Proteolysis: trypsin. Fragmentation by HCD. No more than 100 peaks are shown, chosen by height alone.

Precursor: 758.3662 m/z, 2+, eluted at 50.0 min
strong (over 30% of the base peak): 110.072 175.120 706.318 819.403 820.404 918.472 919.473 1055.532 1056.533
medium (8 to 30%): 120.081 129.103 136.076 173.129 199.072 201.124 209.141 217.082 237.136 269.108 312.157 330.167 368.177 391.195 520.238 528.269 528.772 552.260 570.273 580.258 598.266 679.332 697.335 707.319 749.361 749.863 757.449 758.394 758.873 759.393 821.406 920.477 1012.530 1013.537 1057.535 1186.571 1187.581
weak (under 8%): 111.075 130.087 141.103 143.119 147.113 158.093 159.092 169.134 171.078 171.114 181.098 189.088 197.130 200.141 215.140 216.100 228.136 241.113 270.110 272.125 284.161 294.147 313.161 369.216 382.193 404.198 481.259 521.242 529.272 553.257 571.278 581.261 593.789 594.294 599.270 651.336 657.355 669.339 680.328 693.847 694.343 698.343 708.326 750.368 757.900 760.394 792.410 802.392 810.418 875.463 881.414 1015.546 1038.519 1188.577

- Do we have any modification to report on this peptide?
  None.

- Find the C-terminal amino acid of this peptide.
  Arginine, written R.

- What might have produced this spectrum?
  {"ESIMHVLWETDR": "99%"}

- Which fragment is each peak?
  {"110.07": "Imm-H", "111.08": "Imm-H M+1", "158.09": "y1-NH3", "159.09": "Imm-W", "173.13": "int. SI-CO", "175.12": "y1", "189.09": "a2", "199.07": "b2-H2O", "201.12": "int. SI", "209.14": "int. HV-CO", "217.08": "b2", "237.14": "int. HV", "241.11": "int. MH-CO", "269.11": "int. MH", "270.11": "int. MH M+1", "312.16": "b3-H2O", "313.16": "b3-H2O M+1", "330.17": "b3", "368.18": "int. MHV", "382.19": "int. IMH", "391.20": "y3", "481.26": "int. IMHV", "520.24": "y4", "521.24": "y4 M+1", "528.27": "y8^2", "528.77": "y8^2 M+1", "529.27": "y8^2 M+2", "570.27": "a5", "571.28": "a5 M+1", "580.26": "b5-H2O", "581.26": "b5-H2O M+1", "593.79": "y9^2", "594.29": "y9^2 M+1", "598.27": "b5", "599.27": "b5 M+1", "669.34": "a6", "679.33": "b6-H2O", "693.85": "y11^2", "694.34": "y11^2 M+1", "697.34": "b6", "698.34": "b6 M+1", "706.32": "y5", "707.32": "y5 M+1", "708.33": "y5 M+2", "749.36": "precursor-H2O^2", "749.86": "precursor-H2O^2 M+1", "750.37": "precursor-H2O^2 M+2", "792.41": "b7-H2O", "810.42": "b7", "819.40": "y6", "820.40": "y6 M+1", "821.41": "y6 M+2", "918.47": "y7", "919.47": "y7 M+1", "920.48": "y7 M+2", "1055.53": "y8", "1056.53": "y8 M+1", "1057.54": "y8 M+2", "1186.57": "y9", "1187.58": "y9 M+1", "1188.58": "y9 M+2"}

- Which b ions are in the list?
  b2, b3, b5, b6 and b7.

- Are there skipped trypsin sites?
  Count: 0.

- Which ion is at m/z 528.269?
  The ion y8^2 gives the peak at m/z 528.269; it corresponds to the last 8 residues (HVLWETDR), charge 2+.